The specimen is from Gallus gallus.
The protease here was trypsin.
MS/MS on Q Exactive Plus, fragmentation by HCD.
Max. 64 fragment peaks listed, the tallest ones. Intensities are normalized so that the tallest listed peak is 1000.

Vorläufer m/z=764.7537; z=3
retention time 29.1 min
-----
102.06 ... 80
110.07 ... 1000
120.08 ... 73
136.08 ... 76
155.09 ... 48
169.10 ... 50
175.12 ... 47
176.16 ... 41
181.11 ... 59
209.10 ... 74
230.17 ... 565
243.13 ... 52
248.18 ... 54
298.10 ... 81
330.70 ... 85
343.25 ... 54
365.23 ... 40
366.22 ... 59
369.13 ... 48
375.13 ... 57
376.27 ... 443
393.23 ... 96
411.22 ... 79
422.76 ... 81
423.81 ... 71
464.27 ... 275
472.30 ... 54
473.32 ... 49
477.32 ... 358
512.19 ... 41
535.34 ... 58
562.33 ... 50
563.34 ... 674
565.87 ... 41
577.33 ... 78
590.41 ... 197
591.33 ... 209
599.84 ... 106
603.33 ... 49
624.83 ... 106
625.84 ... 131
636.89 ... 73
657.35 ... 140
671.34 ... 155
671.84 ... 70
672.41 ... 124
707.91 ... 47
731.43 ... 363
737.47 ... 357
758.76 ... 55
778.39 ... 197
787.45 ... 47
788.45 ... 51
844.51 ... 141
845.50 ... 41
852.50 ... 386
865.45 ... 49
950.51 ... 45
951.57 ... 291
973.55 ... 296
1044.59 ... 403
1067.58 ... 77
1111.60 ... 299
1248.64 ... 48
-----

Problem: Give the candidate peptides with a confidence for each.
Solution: [TMT6plex]-YAVPALEAHC[Carbamidomethyl]VDFLTK[TMT6plex]
Certainty: 99%
Next best: none in contention

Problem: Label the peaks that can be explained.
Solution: 376.27 is y1; 477.32 is y2; 590.41 is y3; 737.47 is y4; 852.50 is y5; 951.57 is y6; 1111.60 is y7; 624.83 is y8²⁺; 950.51 is y15²⁺; 393.23 is b1; 464.27 is b2; 563.34 is b3; 731.43 is b5; 844.51 is b6; 973.55 is b7; 1044.59 is b8; 591.33 is b9²⁺; 671.34 is b10²⁺; 778.39 is b12²⁺; 365.23 is a1; 535.34 is a3; 169.10 is internal-PA; 181.11 is internal-AH-CO; 209.10 is internal-AH; 243.13 is internal-LE; 298.10 is internal-HC[Carbamidomethyl]; 369.13 is internal-AHC[Carbamidomethyl]; 375.13 is internal-C[Carbamidomethyl]VD; 411.22 is internal-PALE; 512.19 is internal-HC[Carbamidomethyl]VD; 102.06 is Imm-E; 110.07 is Imm-H; 120.08 is Imm-F; 136.08 is Imm-Y; 230.17 is intact tag

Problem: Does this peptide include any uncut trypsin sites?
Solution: Missed sites: 0.

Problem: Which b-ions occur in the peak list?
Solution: b1, b2, b3, b5, b6, b7, b8, b9, b10 and b12.